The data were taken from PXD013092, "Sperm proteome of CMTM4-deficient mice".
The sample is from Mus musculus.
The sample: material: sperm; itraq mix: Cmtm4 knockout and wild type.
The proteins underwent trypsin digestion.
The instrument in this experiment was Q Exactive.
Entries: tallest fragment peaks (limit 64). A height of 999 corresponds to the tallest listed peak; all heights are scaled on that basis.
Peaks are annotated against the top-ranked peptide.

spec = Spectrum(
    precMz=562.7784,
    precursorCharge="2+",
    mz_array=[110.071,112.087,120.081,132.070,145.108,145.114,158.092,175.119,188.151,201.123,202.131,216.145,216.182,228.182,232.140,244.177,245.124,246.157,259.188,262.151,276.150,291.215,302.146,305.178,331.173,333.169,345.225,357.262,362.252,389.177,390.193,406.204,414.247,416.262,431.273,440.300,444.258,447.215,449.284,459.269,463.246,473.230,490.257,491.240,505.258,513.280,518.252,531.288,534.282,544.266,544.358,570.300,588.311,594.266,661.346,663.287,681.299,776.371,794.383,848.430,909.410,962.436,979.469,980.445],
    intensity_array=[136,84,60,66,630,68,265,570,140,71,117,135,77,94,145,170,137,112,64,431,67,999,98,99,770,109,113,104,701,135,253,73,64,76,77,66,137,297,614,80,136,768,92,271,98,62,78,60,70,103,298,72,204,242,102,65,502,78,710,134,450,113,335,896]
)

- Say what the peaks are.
  175.119 y1; 262.151 y2; 406.204 y4; 594.266 y6; 681.299 y7; 794.383 y8; 909.410 y9; 216.145 b1; 331.173 b2; 444.258 b3; 531.288 b4; 588.311 b5; 158.092 y1-NH3; 245.124 y2-NH3; 302.146 y3-NH3; 389.177 y4-NH3; 663.287 y7-H2O; 776.371 y8-H2O; 513.280 b4-H2O; 570.300 b5-H2O; 188.151 a1; 416.262 a3; 112.087 R-NH3 immonium; 145.108 intact tag

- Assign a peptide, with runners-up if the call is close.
  [+144.1021]-ADLSGMSGSR, 99%

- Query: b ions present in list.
  b1, b2, b3, b4 and b5.